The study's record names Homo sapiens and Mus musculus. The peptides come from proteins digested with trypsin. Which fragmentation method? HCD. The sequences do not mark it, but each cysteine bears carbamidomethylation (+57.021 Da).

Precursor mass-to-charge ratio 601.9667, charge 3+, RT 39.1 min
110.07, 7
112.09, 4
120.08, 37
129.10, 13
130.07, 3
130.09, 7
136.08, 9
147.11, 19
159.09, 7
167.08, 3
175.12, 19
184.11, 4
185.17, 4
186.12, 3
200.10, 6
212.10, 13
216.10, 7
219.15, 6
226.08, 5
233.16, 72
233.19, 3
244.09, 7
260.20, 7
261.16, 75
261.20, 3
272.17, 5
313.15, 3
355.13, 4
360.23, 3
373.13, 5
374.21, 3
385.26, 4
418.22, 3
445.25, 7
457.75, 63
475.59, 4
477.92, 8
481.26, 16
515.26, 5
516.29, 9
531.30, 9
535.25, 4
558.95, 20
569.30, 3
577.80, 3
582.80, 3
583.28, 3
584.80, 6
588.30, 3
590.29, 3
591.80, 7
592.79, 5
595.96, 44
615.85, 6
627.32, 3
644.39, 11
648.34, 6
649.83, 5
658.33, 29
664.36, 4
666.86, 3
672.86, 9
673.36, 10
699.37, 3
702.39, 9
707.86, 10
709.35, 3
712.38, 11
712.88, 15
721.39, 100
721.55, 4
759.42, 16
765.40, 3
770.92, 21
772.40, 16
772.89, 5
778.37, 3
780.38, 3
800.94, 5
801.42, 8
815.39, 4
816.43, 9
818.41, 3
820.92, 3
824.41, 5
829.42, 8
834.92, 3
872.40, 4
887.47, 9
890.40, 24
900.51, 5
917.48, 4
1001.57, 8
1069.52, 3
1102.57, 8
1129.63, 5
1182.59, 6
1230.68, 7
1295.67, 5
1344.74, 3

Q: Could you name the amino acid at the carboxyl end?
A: R (arginine).

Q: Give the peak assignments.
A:
* 175.12 = y1+
* 272.17 = y2+
* 186.12 = y3++
* 457.75 = y7++
* 515.26 = y8++
* 666.86 = y10++
* 558.95 = y13+++
* 244.09 = b2+
* 373.13 = b3+
* 890.40 = b7+
* 815.39 = b13++
* 584.80 = y9-NH3++
* 658.33 = y10-NH3++
* 707.86 = y11-NH3++
* 772.40 = y12-NH3++
* 829.42 = y13-NH3++
* 226.08 = b2-H2O+
* 355.13 = b3-H2O+
* 216.10 = a2+
* 595.96 = parent-H2O+++
* 112.09 = imm(R-NH3)
* 120.08 = imm(F)
* 159.09 = imm(W)

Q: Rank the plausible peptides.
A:
* ENEVFRDWNSRVPR (very strong)
Further peaks fit a co-eluting peptide: RNFILDQTNVSAAAQR (3+), giving y3+ 374.21, b3+ 418.22, y4+ 445.25, b4+ 531.30, b5+ 644.39, y7+ 702.39, b6+ 759.42, y8+ 816.43, y9+ 917.48, b9+ 1102.57